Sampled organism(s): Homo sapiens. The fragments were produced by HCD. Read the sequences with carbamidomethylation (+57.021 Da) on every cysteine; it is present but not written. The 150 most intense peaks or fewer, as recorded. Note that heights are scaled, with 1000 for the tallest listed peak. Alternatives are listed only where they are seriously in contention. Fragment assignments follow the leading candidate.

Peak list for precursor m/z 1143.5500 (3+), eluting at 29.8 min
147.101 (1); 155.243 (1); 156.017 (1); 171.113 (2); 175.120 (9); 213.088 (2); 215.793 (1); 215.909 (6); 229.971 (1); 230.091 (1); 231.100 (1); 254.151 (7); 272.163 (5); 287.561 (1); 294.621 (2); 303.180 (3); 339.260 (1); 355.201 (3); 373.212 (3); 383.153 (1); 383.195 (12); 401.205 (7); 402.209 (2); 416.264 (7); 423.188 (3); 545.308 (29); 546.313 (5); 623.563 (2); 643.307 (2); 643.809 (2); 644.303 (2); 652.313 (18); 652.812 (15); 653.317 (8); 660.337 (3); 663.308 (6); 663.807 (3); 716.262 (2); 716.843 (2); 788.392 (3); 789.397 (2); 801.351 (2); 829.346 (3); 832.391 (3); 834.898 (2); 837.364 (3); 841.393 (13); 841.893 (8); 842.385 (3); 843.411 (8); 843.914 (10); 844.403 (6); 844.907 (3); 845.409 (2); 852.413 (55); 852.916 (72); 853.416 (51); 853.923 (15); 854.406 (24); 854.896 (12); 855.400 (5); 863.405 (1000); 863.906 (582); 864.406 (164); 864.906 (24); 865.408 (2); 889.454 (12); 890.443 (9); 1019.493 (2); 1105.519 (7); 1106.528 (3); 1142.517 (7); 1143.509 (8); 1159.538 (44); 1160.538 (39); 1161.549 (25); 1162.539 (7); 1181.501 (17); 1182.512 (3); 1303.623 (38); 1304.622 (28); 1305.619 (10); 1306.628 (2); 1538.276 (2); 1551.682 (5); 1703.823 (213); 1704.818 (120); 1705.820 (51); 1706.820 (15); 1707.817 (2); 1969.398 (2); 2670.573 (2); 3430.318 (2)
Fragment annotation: [(175.120, "y1 +R"), (303.180, "y2 +Q"), (416.264, "y3 +L"), (545.308, "y4 +E"), (660.337, "y5 +D"), (788.392, "y6 +Q"), (1105.519, "y9 +SET"), (1303.623, "y11 +PT"), (652.313, "y11^2"), (716.843, "y12^2 +E"), (1703.823, "y15 +LGT"), (852.413, "y15^2"), (863.405, "b15^2"), (643.307, "y5-NH3"), (843.411, "y15-H2O^2"), (854.406, "b15-H2O^2"), (854.896, "b15-NH3^2"), (171.113, "int. LG"), (213.088, "int. TE-H2O"), (231.100, "int. TE"), (254.151, "int. LGT-H2O"), (272.163, "int. LGT"), (401.205, "int. LGTE"), (402.209, "int. LGTE M+1"), (546.313, "y4 M+1"), (652.812, "y11^2 M+1"), (653.317, "y11^2 M+2"), (789.397, "y6 M+1"), (843.914, "y15-H2O^2 M+1"), (852.916, "y15^2 M+1"), (853.416, "y15^2 M+2"), (853.923, "y15^2 M+3"), (855.400, "b15-NH3^2 M+1"), (863.906, "b15^2 M+1"), (864.406, "b15^2 M+2"), (864.906, "b15^2 M+3"), (1106.528, "y9 M+1"), (1304.622, "y11 M+1"), (1305.619, "y11 M+2"), (1306.628, "y11 M+3"), (1704.818, "y15 M+1"), (1705.820, "y15 M+2"), (1706.820, "y15 M+3")]
Suggested sequence: PEMEDLPSKGVQEERLGTEPTSETQDELQR
Probability correct: 0.60
Other contenders: something else (prob. 0.40)